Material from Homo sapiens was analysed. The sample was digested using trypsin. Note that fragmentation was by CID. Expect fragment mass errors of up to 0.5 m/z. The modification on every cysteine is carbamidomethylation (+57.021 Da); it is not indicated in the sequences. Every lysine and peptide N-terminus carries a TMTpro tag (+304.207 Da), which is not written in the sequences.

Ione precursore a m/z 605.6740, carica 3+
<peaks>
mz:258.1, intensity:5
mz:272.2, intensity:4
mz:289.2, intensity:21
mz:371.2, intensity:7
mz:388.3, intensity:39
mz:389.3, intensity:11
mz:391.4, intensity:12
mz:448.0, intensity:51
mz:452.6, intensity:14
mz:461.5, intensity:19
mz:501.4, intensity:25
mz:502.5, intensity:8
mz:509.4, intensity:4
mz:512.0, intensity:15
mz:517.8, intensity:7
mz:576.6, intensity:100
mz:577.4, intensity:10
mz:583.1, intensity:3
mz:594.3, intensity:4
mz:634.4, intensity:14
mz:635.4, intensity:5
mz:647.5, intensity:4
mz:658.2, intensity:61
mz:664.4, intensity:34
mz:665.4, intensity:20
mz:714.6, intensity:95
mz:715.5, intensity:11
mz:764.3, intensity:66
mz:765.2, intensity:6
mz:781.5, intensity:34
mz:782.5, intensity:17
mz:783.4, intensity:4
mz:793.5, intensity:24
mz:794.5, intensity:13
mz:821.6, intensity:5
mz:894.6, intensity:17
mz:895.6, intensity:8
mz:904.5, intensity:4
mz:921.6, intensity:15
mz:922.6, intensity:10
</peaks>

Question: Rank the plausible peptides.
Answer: TVEFLQEYIVNR
Posterior probability: 99%
Alternative assignments: none close

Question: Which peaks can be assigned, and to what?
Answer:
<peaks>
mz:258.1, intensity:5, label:unassigned
mz:272.2, intensity:4, label:y2-NH3
mz:289.2, intensity:21, label:y2
mz:371.2, intensity:7, label:y3-NH3
mz:388.3, intensity:39, label:y3
mz:389.3, intensity:11, label:y3 M+1
mz:391.4, intensity:12, label:b4(2+)
mz:448.0, intensity:51, label:b5(2+)
mz:452.6, intensity:14, label:unassigned
mz:461.5, intensity:19, label:y7(2+)
mz:501.4, intensity:25, label:y4
mz:502.5, intensity:8, label:y4 M+1
mz:509.4, intensity:4, label:unassigned
mz:512.0, intensity:15, label:b6(2+)
mz:517.8, intensity:7, label:y8(2+)
mz:576.6, intensity:100, label:b7(2+)
mz:577.4, intensity:10, label:unassigned
mz:583.1, intensity:3, label:unassigned
mz:594.3, intensity:4, label:unassigned
mz:634.4, intensity:14, label:b3
mz:635.4, intensity:5, label:b3 M+1
mz:647.5, intensity:4, label:unassigned
mz:658.2, intensity:61, label:b8(2+)
mz:664.4, intensity:34, label:y5
mz:665.4, intensity:20, label:unassigned
mz:714.6, intensity:95, label:b9(2+)
mz:715.5, intensity:11, label:unassigned
mz:764.3, intensity:66, label:b10(2+)
mz:765.2, intensity:6, label:unassigned
mz:781.5, intensity:34, label:b4
mz:782.5, intensity:17, label:b4 M+1
mz:783.4, intensity:4, label:unassigned
mz:793.5, intensity:24, label:y6
mz:794.5, intensity:13, label:y6 M+1
mz:821.6, intensity:5, label:unassigned
mz:894.6, intensity:17, label:b5
mz:895.6, intensity:8, label:b5 M+1
mz:904.5, intensity:4, label:y7-NH3
mz:921.6, intensity:15, label:y7
mz:922.6, intensity:10, label:y7 M+1
</peaks>

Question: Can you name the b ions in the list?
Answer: b3, b4, b5, b6, b7, b8, b9 and b10.

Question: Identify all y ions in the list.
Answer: y2, y3, y4, y5, y6, y7 and y8.

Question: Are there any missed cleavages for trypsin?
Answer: The peptide contains none.

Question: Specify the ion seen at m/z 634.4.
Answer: m/z 634.4 = b3; the first 3 residues (TVE), charge 1+.